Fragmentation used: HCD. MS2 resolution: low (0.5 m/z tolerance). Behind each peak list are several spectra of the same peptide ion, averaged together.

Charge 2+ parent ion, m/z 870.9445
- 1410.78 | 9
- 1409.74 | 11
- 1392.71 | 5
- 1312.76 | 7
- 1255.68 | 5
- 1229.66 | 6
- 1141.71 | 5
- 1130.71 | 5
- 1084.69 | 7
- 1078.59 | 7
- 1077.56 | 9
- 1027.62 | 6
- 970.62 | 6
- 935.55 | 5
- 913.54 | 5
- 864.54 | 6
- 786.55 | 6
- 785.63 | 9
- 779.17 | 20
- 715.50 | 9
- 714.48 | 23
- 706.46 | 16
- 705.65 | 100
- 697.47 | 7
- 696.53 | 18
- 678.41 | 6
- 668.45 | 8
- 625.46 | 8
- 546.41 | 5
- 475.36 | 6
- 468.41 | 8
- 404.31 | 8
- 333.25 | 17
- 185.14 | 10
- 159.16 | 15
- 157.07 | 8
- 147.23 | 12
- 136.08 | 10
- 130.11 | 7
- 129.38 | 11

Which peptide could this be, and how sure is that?
ALFPGGGGGGGGAAPAAAAWK
Probability correct: 0.99
Could also be: none close

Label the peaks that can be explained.
705.65  y18 2+
714.48  b9 or y7
779.17  y19 2+
696.53  b9-H2O or y7-H2O
333.25  y2
159.16  immonium W
147.23  y1
1409.74  y18
185.14  b2
785.63  y8
1410.78  y18 13C
157.07  a2
404.31  y3
468.41  b5-H2O
1312.76  y17
1084.69  y13
130.11  y1-NH3
475.36  y4
786.55  y8 13C
970.62  y11
546.41  y5
1141.71  y14
913.54  y10
1392.71  y18-NH3
1255.68  y16

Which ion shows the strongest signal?
m/z 705.65: y18 2+, the last 18 residues (PGGGGGGGGAAPAAAAWK), charge 2+.